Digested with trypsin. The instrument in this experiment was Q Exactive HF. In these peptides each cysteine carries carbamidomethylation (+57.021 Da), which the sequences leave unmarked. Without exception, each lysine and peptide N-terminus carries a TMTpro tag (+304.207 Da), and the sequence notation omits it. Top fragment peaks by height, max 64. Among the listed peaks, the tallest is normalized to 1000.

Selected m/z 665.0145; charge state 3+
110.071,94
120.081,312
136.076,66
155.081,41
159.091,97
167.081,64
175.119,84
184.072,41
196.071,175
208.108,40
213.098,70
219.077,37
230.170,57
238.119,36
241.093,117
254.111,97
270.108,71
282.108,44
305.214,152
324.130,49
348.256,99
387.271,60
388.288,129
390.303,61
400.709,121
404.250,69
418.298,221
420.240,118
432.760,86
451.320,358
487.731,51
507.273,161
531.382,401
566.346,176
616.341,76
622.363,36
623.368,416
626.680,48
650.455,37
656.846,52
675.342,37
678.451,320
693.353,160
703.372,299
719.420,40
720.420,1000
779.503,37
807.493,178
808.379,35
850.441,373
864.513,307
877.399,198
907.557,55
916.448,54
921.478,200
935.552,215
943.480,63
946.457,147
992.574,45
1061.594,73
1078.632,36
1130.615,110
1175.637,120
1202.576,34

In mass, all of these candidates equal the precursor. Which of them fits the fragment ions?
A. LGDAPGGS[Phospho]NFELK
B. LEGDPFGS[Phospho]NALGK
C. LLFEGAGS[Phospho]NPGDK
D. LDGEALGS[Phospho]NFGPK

(C)
Compare the matched b and y ions: 2 for A, 2 for B, 11 for C and 2 for D.

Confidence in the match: near certain
Identified fragments:
120.081	immonium F
155.081	internal-PG
270.108	internal-PGD
305.214	cleaved tag
390.303	a_1
418.298	b_1
451.320	y_1
531.382	b_2
566.346	y_2
623.368	y_3
650.455	a_3
678.451	b_3
720.420	y_4
779.503	a_4
807.493	b_4
864.513	b_5
907.557	a_6
935.552	b_6
992.574	b_7
1061.594	b_8-H3PO4
1175.637	b_9-H3PO4